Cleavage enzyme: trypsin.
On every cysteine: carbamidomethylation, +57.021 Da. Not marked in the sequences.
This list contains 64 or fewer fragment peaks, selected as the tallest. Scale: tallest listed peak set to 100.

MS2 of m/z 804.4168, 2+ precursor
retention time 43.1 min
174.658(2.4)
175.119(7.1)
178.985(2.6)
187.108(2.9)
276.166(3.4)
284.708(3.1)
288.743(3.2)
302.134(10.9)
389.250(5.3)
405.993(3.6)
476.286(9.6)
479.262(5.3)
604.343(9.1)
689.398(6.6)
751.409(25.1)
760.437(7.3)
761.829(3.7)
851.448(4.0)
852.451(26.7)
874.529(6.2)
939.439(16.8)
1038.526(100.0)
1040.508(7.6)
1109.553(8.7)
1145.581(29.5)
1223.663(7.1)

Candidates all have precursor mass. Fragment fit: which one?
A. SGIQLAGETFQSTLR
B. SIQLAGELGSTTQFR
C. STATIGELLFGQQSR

Option A.

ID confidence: 0.90
Matched peaks:
175.12  y1
389.25  y3
476.29  y4
604.34  y5
751.41  y6
852.45  y7
1038.53  y9
1109.55  y10